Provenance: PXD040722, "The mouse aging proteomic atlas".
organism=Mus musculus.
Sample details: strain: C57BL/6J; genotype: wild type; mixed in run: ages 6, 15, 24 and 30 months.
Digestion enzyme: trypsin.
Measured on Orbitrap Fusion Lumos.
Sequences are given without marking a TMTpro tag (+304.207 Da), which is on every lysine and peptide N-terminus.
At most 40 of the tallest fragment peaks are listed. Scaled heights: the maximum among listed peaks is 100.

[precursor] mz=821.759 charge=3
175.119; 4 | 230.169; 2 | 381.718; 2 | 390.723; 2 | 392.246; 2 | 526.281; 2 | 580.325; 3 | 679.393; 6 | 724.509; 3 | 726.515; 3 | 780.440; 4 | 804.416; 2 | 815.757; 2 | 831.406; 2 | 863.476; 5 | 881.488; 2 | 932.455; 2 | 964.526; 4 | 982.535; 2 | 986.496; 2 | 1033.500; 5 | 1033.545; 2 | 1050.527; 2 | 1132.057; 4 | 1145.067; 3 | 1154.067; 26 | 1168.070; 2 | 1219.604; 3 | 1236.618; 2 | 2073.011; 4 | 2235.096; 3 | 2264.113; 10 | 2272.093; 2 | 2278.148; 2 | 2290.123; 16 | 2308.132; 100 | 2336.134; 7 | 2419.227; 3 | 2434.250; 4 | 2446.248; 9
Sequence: STSVTTTSSASVTTTSNASGRR 0.90
Chemical formula: C91[13C]7H172N30[15N]2O41
Calculated monoisotopic mass: 2462.2533 Da
Matched intensity: 21%
Bonds covered: 9 of 21
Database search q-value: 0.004
Observed mass: 2462.255 Da
Order taken from the database: T2-S3, S8-A10, S11-V12, T13-R21
Peak identities:
175.119; 4 [y1] | 230.169; 2 [?] | 381.718; 2 [?] | 390.723; 2 [?] | 392.246; 2 [b1] | 526.281; 2 [?] | 580.325; 3 [b3] | 679.393; 6 [b4] | 724.509; 3 [?] | 726.515; 3 [?] | 780.440; 4 [b5] | 804.416; 2 [?] | 815.757; 2 [precursor-18^3] | 831.406; 2 [y8-17] | 863.476; 5 [b6-18] | 881.488; 2 [b6] | 932.455; 2 [y9-17] | 964.526; 4 [b7-18] | 982.535; 2 [b7] | 986.496; 2 [?] | 1033.500; 5 [y10-17] | 1033.545; 2 [?] | 1050.527; 2 [y10] | 1132.057; 4 [?] | 1145.067; 3 [b21^2] | 1154.067; 26 [?] | 1168.070; 2 [?] | 1219.604; 3 [y12-17] | 1236.618; 2 [y12] | 2073.011; 4 [?] | 2235.096; 3 [?] | 2264.113; 10 [?] | 2272.093; 2 [?] | 2278.148; 2 [?] | 2290.123; 16 [?] | 2308.132; 100 [?] | 2336.134; 7 [?] | 2419.227; 3 [?] | 2434.250; 4 [?] | 2446.248; 9 [?]